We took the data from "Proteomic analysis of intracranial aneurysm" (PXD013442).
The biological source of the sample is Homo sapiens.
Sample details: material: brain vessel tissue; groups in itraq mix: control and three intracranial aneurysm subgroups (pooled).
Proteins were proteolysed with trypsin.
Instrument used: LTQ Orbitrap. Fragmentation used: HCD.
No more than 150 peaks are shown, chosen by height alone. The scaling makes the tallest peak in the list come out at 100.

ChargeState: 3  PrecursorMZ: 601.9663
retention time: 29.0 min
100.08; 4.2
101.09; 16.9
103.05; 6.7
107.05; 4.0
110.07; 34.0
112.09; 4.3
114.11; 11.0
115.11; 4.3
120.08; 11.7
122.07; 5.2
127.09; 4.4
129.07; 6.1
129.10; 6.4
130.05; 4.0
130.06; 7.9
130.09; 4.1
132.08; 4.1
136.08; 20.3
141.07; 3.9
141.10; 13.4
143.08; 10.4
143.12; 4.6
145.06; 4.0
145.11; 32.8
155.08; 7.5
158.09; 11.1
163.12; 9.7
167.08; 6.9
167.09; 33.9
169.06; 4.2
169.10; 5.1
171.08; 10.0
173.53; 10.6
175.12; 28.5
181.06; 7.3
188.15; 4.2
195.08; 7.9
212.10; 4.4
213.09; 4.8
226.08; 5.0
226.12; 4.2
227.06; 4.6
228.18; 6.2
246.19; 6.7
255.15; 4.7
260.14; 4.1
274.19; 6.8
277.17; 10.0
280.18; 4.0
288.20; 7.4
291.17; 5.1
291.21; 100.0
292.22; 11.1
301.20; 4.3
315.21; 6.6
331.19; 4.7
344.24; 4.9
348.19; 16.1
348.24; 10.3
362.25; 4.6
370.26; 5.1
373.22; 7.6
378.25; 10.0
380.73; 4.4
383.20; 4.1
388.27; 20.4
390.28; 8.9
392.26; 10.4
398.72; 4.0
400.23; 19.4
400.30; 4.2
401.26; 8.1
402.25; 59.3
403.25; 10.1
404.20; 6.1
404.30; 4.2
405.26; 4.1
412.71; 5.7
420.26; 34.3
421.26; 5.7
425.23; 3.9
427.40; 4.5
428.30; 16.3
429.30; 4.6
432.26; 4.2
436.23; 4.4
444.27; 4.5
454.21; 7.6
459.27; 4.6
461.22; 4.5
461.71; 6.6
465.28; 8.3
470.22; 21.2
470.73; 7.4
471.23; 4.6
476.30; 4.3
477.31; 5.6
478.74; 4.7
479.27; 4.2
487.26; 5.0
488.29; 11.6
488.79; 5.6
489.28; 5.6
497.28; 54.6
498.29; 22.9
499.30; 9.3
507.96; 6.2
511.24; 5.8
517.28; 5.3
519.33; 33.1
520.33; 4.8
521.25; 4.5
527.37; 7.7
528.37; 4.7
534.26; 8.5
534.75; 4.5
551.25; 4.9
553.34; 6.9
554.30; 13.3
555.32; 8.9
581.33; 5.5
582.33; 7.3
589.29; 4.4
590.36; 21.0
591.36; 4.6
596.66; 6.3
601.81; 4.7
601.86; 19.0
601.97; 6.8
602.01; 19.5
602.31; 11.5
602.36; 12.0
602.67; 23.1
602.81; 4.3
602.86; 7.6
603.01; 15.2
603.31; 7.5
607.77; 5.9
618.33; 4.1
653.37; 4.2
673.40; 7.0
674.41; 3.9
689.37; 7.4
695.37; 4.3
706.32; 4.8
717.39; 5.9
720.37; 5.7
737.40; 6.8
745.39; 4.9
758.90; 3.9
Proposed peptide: [iTRAQ4plex]-WLHNEDQM[Oxidation]AVEK[iTRAQ4plex] - 99%
Molecular formula: C73[13C]6H122N20[15N]2O24S
Intensity explained: 36%
Cleavages seen: 11 of 11
Protein match: Transaldolase (TALDO1, P37837)
Residues: 296-307
Organism: Homo sapiens
Precursor neutral mass: 1802.877 Da
Stretches of unproven order: none
Marked peaks: 291.21 (y1), 420.26 (y2), 519.33 (y3), 590.36 (y4), 737.40 (y5), 454.21 (y10+++), 331.19 (b1), 444.27 (b2), 581.33 (b3), 291.17 (b3++), 695.37 (b4), 348.19 (b4++), 412.71 (b5++), 470.22 (b6++), 534.26 (b7++), 607.77 (b8++), 274.19 (y1-NH3), 402.25 (y2-H2O), 673.40 (y5-CH4SO), 720.37 (y5-NH3), 404.20 (b5-NH3++), 461.22 (b6-H2O++), 461.71 (b6-NH3++), 553.34 (a3), 601.97 (precursor+++), 110.07 (Imm-H), 145.11 (tag ion), 114.11 (reporter), 115.11 (reporter), 292.22 (y1 isotope), 403.25 (y2-H2O isotope), 421.26 (y2 isotope), 470.73 (b6++ isotope), 471.23 (b6++ 2nd isotope), 520.33 (y3 isotope), 534.75 (b7++ isotope), 591.36 (y4 isotope), 674.41 (y5-CH4SO isotope)